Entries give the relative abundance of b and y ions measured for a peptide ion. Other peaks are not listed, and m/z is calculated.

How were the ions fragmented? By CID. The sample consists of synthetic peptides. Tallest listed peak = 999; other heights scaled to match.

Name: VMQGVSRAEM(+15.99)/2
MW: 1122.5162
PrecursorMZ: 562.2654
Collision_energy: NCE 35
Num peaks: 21
166.053 146 y1
231.116 126 b2
295.096 79 y2
305.137 1 y5^2+
359.175 203 b3
366.133 107 y3
415.221 25 b8^2+
416.196 103 b4
447.211 999 y8^2+
512.731 373 y9^2+
515.265 273 b5
522.234 255 y4
602.297 54 b6
609.266 808 y5
708.334 133 y6
758.398 149 b7
765.356 700 y7
829.435 242 b8
893.415 313 y8
958.477 446 b9
1024.455 13 y9

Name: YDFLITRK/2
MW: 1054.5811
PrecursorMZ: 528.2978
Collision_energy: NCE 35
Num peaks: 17
259.176 5 y4^2+
279.098 121 b2
303.214 31 y2
315.719 13 y5^2+
389.253 999 y6^2+
404.262 245 y3
426.166 226 b3
446.766 116 y7^2+
455.245 9 b7^2+
517.346 468 y4
539.250 64 b4
630.430 250 y5
652.334 31 b5
753.382 4 b6
777.498 212 y6
892.525 34 y7
909.483 94 b7

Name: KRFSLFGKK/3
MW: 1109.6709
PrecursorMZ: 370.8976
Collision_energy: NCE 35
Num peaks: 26
143.105 2 b2^2+
147.113 133 y1
166.618 6 y3^2+
216.640 10 b3^2+
240.152 275 y4^2+
260.156 17 b4^2+
275.208 10 y2
285.203 92 b2
296.694 23 y5^2+
316.698 202 b5^2+
332.229 260 y3
340.211 4 y6^2+
390.232 67 b6^2+
413.745 28 y7^2+
418.742 31 b7^2+
432.272 20 b3
479.298 421 y4
482.790 999 b8^2+
491.795 494 y8^2+
519.304 12 b4
592.382 23 y5
632.388 50 b5
679.414 5 y6
779.456 27 b6
826.482 3 y7
836.478 37 b7

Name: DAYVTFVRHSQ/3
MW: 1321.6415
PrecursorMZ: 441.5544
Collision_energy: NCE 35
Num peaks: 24
147.076 69 y1
186.087 3 y3^2+
187.071 145 b2
234.108 12 y2
264.138 2 y4^2+
313.672 26 y5^2+
350.135 77 b3
371.167 12 y3
387.206 20 y6^2+
449.203 8 b4
476.748 6 b8^2+
487.264 450 y8^2+
527.268 14 y4
545.277 6 b9^2+
550.251 12 b5
568.796 999 y9^2+
588.793 82 b10^2+
604.315 22 y10^2+
626.337 37 y5
697.319 5 b6
773.405 2 y6
796.388 1 b7
874.453 2 y7
952.489 1 b8

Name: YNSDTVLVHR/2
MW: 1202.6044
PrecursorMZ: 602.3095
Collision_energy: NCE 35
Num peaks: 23
175.119 149 y1
278.114 377 b2
312.178 634 y2
312.203 634 y5^2+
362.727 21 y6^2+
365.146 126 b3
411.246 646 y3
420.240 23 y7^2+
463.756 544 y8^2+
480.173 239 b4
515.254 22 b9^2+
520.778 427 y9^2+
524.330 999 y4
581.220 269 b5
623.399 415 y5
680.289 121 b6
724.446 530 y6
793.373 91 b7
839.473 363 y7
892.441 115 b8
926.505 903 y8
1029.500 214 b9
1040.548 50 y9

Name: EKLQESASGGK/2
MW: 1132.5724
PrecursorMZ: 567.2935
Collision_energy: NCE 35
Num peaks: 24
204.134 9 y2
210.116 5 y5^2+
258.145 86 b2
261.156 57 y3
348.188 157 y4
358.185 12 b6^2+
371.229 245 b3
382.183 20 y8^2+
393.703 13 b7^2+
419.225 121 y5
437.219 27 b8^2+
438.725 56 y9^2+
499.287 68 b4
502.772 479 y10^2+
506.257 455 y6
628.330 124 b5
635.299 624 y7
715.362 35 b6
763.358 634 y8
786.399 75 b7
873.431 39 b8
876.442 999 y9
930.453 18 b9
987.474 46 b10

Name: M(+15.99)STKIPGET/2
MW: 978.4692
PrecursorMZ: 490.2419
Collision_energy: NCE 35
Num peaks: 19
235.075 71 b2
249.108 13 y2
306.130 8 y3
336.122 22 b3
337.681 8 b6^2+
366.191 5 b7^2+
373.208 13 y7^2+
403.182 999 y4
416.724 127 y8^2+
430.713 676 b8^2+
464.217 146 b4
516.266 47 y5
577.301 953 b5
644.361 77 y6
674.354 25 b6
731.376 40 b7
745.409 109 y7
832.441 24 y8
860.418 333 b8

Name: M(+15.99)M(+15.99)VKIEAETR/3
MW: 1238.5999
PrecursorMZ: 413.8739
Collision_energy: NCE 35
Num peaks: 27
175.119 80 y1
203.108 92 y3^2+
238.627 136 y4^2+
261.624 23 b4^2+
276.167 699 y2
295.078 218 b2
303.148 63 y5^2+
318.166 70 b5^2+
359.690 239 y6^2+
382.688 347 b6^2+
394.146 192 b3
405.209 637 y3
418.206 19 b7^2+
423.738 438 y7^2+
473.272 801 y8^2+
476.246 999 y4
482.728 275 b8^2+
522.241 150 b4
533.251 36 b9^2+
546.790 382 y9^2+
605.289 314 y5
635.326 104 b5
718.373 130 y6
764.368 36 b6
835.405 14 b7
846.468 3 y7
964.448 1 b8

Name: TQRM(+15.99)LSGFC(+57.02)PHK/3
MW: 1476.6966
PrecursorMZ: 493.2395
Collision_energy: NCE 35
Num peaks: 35
142.589 4 y2^2+
147.113 91 y1
191.116 14 y3^2+
230.114 93 b2
267.129 82 b4^2+
271.131 50 y4^2+
284.172 117 y2
323.671 138 b5^2+
344.665 236 y5^2+
367.187 315 b6^2+
373.176 349 y6^2+
381.224 432 y3
386.215 65 b3
395.697 118 b7^2+
416.692 288 y7^2+
469.232 165 b8^2+
473.234 198 y8^2+
533.250 110 b4
541.255 399 y4
546.752 81 y9^2+
549.247 109 b9^2+
597.773 78 b10^2+
624.802 808 y10^2+
646.334 202 b5
666.303 658 b11^2+
688.324 319 y5
688.832 319 y11^2+
733.366 144 b6
745.345 999 y6
790.388 115 b7
832.377 450 y7
937.456 71 b8
945.461 28 y8
1092.496 2 y9
1097.487 37 b9

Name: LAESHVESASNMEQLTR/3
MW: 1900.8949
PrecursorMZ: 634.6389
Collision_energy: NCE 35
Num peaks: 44
185.128 27 b2
195.129 12 y3^2+
259.158 42 y4^2+
276.167 312 y2
314.171 59 b3
319.169 12 b6^2+
323.680 48 y5^2+
383.690 154 b7^2+
389.200 422 y6^2+
389.251 422 y3
401.203 26 b4
427.206 59 b8^2+
446.221 196 y7^2+
462.725 145 b9^2+
489.737 244 y8^2+
506.241 261 b10^2+
517.309 672 y4
525.256 106 y9^2+
538.262 105 b5
563.262 467 b11^2+
568.772 179 y10^2+
628.782 464 b12^2+
637.330 8 b6
646.352 999 y5
693.304 405 b13^2+
751.357 61 y13^2+
757.333 363 b14^2+
766.373 183 b7
777.392 319 y6
794.873 56 y14^2+
813.875 317 b15^2+
853.405 143 b8
859.394 213 y15^2+
864.399 296 b16^2+
891.435 187 y7
894.913 121 y16^2+
924.442 206 b9
978.467 96 y8
1011.474 166 b10
1049.504 26 y9
1125.517 74 b11
1136.536 9 y10
1256.558 17 b12
1385.600 4 b13

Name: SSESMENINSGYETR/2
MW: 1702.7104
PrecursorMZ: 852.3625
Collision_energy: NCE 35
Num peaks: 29
276.167 76 y2
304.114 8 b3
391.146 19 b4
405.209 149 y3
470.230 6 y8^2+
522.186 36 b5
527.252 3 y9^2+
568.273 117 y4
625.294 255 y5
651.229 70 b6
657.293 16 y11^2+
700.809 54 y12^2+
712.326 349 y6
765.272 156 b7
765.330 156 y13^2+
826.369 999 y7
878.356 292 b8
939.453 205 y8
992.399 84 b9
1053.496 352 y9
1079.431 93 b10
1136.452 34 b11
1182.539 297 y10
1299.516 82 b12
1313.579 71 y11
1400.611 62 y12
1428.558 56 b13
1529.606 30 b14
1529.654 30 y13